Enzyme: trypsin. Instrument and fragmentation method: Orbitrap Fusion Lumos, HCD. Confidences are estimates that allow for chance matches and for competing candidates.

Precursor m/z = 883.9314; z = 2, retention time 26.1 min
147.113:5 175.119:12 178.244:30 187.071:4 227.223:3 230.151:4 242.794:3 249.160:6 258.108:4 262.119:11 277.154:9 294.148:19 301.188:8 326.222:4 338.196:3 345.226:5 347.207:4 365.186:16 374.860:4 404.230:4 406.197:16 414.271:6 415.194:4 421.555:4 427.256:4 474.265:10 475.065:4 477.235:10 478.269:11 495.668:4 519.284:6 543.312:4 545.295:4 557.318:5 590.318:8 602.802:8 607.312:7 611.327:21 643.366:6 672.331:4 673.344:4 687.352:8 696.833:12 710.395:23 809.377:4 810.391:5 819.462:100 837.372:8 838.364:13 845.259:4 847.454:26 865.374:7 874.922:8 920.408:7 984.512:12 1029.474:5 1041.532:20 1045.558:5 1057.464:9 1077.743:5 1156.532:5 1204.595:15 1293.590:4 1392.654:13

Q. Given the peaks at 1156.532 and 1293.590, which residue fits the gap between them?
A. That is a gap of 137.058, so it matches histidine (H) (residue mass 137.059).

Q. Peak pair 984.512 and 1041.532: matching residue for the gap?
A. They sit 57.020 apart, and that matches glycine (G) (residue mass 57.021).

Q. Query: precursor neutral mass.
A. Taking the proton mass 1.00728 off the m/z and then multiplying by 2 gives 1765.848 Da.

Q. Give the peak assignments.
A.
175.12  y1
262.12  b3
345.23  y3
474.27  y4
602.80  y10++
611.33  y5
696.83  y12++
710.40  y6
810.39  y15++
847.45  y7
874.92  p-H2O++
920.41  b9
984.51  y8
1029.47  a10
1041.53  y9
1057.46  b10
1156.53  b11
1204.60  y10
1293.59  b12
1392.65  y12

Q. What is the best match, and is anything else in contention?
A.
1. FGGIGMYGHHVHEAVR (secure, 99%)

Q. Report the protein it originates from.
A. Phosphoribosylglycinamide formyltransferase (purN, A0A246EX91), residues 111 to 126.